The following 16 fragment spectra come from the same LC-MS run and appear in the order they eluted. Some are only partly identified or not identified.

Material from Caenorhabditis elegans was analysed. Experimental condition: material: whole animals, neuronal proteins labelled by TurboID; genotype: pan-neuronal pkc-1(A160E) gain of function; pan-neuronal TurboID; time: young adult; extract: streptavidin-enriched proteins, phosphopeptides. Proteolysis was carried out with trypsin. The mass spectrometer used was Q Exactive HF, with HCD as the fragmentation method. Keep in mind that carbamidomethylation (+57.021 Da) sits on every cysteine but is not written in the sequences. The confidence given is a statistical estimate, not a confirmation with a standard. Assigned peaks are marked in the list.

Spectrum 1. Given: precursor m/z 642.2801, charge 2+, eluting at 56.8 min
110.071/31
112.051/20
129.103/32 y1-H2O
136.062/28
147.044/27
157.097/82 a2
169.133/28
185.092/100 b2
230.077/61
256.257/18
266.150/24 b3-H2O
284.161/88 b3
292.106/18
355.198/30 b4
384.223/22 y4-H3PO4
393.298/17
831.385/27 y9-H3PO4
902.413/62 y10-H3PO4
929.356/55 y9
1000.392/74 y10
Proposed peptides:
#1 SPVASSSADAS(ph)PK: favoured, 80%
#2 SPVASSS(ph)ADASPK: outside chance, 5%

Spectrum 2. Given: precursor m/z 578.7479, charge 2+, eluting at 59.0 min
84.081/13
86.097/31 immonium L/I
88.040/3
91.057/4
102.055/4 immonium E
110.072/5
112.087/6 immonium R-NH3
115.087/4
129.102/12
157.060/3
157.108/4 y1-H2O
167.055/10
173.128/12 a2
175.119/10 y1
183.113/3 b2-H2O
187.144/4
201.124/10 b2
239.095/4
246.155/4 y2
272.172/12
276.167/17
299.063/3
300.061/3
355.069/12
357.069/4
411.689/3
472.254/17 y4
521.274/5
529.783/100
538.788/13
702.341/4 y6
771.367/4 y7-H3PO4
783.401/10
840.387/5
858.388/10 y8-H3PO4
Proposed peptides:
#1 LSSS(ph)TEPEAR: favoured, 65%
#2 LSS(ph)STEPEAR: outside chance, 30%

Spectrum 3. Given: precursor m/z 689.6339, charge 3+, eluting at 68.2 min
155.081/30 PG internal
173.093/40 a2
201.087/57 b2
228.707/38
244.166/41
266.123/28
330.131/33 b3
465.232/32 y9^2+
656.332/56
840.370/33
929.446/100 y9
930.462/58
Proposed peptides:
#1 AEEVENRET(ph)PPGPSTSMR: uncertain, 60%

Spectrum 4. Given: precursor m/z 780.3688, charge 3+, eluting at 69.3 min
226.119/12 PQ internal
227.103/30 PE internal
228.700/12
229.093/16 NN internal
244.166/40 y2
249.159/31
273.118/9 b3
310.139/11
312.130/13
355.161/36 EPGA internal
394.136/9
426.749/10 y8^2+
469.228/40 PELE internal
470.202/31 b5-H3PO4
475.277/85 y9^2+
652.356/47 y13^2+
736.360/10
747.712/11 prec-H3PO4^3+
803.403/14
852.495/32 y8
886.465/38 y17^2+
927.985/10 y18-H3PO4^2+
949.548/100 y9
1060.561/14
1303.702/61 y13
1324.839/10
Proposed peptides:
#1 SANNT(ph)PELEPGAEPPQKSPAPK: probable, 85%
Theoretical neutral mass: 2338.0842 Da
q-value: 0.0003

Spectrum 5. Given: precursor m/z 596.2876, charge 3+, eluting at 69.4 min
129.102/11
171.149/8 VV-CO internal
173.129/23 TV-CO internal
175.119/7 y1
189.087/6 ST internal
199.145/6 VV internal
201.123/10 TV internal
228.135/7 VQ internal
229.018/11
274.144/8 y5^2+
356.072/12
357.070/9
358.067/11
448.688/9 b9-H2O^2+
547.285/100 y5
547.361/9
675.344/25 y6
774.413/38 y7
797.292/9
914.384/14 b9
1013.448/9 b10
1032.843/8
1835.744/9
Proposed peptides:
#1 AHGSS(ph)PPTVVVQPSTSR: favoured, 65%
#2 AHGS(ph)SPPTVVVQPSTSR: outside chance, 20%

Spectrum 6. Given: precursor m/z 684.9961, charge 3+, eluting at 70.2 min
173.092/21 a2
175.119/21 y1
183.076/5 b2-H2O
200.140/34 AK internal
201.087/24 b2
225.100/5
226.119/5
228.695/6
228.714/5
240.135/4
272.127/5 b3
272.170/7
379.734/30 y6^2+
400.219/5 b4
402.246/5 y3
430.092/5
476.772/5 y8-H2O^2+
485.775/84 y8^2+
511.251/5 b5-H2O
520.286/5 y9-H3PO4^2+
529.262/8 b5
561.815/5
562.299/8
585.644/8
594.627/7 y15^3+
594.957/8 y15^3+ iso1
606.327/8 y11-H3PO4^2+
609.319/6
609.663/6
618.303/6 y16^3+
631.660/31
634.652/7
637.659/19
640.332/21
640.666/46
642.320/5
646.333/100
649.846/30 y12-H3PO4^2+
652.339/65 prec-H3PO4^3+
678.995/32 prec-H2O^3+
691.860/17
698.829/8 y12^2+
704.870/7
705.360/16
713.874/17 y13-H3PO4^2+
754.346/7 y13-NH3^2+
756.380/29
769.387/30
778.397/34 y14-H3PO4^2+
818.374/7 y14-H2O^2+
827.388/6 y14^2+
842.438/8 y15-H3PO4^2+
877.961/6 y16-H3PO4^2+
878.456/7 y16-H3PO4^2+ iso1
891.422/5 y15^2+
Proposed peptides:
#1 EAAKEQSATS(ph)PDRSLLNR: probable, 95%
Theoretical neutral mass: 2051.9637 Da

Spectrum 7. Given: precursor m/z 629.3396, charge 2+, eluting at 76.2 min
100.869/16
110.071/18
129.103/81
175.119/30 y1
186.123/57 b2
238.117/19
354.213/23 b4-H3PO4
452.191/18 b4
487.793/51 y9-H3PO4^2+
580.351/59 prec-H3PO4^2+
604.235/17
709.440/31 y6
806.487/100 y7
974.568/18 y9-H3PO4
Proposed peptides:
#1 GKVS(ph)PPIPQVR: probable, 90%
Theoretical neutral mass: 1256.6642 Da
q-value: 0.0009

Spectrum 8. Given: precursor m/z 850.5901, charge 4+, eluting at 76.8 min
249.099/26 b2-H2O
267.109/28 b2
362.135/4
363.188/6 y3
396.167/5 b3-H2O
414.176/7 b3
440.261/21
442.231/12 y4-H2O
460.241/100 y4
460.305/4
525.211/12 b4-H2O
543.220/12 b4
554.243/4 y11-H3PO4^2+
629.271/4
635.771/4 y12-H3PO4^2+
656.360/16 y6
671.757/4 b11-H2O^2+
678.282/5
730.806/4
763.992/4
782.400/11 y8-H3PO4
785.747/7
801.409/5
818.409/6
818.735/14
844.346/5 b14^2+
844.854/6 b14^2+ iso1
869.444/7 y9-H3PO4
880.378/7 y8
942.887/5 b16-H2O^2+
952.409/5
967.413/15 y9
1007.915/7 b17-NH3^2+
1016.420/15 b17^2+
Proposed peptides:
#1 EHFEPEDDHSHVVESQEYS(ph)ASGS(ph)PVPSEK: uncertain, 60%
#2 EHFEPEDDHSHVVESQEY(ph)SASGS(ph)PVPSEK: outside chance, 15%
#3 EHFEPEDDHS(ph)HVVESQEYSASGS(ph)PVPSEK: outside chance, 5%

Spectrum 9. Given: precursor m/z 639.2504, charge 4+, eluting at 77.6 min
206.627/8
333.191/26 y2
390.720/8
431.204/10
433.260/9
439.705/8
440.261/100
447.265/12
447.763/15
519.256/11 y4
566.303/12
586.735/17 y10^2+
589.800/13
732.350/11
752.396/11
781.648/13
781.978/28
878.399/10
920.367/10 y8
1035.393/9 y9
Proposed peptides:
#1 IS(ph)FGHADESDDKHDGDNDGEWK: outside chance, 30%
#2 ISFGHADES(ph)DDKHDGDNDGEWK: outside chance, 30%

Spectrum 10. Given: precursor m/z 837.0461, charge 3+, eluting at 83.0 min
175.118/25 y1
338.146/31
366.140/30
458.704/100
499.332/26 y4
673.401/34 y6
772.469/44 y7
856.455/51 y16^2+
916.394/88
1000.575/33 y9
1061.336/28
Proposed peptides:
#1 ENSANDS(ph)PANTNDVDIVSSPVKR: favoured, 70%
#2 ENS(ph)ANDSPANTNDVDIVSSPVKR: outside chance, 20%

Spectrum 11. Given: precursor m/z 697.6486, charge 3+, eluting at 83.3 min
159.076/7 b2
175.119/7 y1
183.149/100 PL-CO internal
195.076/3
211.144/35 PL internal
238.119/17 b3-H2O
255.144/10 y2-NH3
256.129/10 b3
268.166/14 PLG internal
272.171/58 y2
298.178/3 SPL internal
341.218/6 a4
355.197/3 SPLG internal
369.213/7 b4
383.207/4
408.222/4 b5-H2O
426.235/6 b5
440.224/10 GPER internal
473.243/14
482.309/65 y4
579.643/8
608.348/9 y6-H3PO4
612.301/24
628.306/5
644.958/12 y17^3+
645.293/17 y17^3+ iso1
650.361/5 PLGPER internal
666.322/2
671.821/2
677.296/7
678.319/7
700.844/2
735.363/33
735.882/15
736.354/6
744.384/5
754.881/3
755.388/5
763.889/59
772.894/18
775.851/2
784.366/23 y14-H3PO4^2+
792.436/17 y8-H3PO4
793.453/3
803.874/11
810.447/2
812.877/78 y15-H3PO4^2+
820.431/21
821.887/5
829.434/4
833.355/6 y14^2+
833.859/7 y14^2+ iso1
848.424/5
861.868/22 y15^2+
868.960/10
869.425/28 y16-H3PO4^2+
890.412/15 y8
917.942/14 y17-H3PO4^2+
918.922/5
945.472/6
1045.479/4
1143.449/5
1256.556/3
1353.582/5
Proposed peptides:
#1 ASPLGPERPES(ph)PSGS(ph)PLPR: probable, 95%
Theoretical neutral mass: 2089.9235 Da
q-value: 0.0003

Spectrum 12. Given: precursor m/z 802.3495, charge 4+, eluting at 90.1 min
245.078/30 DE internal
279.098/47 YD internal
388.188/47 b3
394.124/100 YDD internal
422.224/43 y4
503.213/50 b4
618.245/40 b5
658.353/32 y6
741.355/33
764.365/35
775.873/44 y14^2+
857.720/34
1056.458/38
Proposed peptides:
#1 (pyro)-QLYDDEASEIRGES(ph)PVATEEHEHVSSTK: uncertain, 40%
#2 (pyro)-QLYDDEAS(ph)EIRGESPVATEEHEHVSSTK: outside chance, 15%

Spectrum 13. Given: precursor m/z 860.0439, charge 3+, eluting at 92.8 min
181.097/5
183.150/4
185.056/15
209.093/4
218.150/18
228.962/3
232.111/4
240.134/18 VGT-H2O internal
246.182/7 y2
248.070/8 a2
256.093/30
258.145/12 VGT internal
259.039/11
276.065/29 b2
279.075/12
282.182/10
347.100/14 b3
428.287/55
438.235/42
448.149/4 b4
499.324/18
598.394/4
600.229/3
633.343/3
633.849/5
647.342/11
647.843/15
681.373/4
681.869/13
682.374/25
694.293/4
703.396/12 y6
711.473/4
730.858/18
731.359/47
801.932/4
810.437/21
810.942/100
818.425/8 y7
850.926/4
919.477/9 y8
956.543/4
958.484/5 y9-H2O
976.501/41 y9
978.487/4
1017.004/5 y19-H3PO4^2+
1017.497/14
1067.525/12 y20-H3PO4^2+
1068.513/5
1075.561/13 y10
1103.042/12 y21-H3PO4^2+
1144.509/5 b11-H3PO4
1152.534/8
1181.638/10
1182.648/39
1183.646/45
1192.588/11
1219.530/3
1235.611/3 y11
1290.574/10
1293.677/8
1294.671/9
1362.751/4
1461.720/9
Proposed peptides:
#1 DCATGTDRVS(ph)VTCVGTDTQDIVK: favoured, 80%
#2 DCATGT(ph)DRVSVTCVGTDTQDIVK: outside chance, 10%
#3 DCATGTDRVSVT(ph)CVGTDTQDIVK: outside chance, 5%

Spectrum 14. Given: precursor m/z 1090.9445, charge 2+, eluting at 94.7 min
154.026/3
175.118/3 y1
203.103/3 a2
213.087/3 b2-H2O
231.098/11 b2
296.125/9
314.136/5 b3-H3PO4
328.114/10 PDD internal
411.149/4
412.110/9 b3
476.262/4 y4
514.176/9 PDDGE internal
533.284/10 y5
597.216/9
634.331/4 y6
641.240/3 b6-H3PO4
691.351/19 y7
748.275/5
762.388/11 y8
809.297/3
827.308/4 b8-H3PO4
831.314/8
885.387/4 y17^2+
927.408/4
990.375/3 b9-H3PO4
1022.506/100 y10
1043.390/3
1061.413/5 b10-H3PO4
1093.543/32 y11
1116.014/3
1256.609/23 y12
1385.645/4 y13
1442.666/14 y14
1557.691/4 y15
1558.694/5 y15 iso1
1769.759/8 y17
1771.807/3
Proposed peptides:
#1 TET(ph)PDDGEYAPYAGTGPGFR: probable, 95%
Theoretical neutral mass: 2179.8736 Da
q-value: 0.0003

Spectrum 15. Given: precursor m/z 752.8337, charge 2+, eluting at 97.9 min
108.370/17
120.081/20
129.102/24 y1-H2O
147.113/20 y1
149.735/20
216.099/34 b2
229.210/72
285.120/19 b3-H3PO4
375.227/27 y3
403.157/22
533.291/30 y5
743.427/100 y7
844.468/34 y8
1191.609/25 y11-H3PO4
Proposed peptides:
#1 TNS(ph)YDTPLGTLDK: probable, 90%
Theoretical neutral mass: 1503.6494 Da
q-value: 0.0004

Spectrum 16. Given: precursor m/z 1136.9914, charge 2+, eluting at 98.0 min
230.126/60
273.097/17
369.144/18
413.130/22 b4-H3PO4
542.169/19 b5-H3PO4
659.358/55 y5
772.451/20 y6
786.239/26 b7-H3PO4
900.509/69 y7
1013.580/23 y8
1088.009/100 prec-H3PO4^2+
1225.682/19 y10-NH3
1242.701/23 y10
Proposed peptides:
#1 (ac)-AS(ph)DDEEDFTQLQINQNRK: probable, 90%
Theoretical neutral mass: 2271.9645 Da
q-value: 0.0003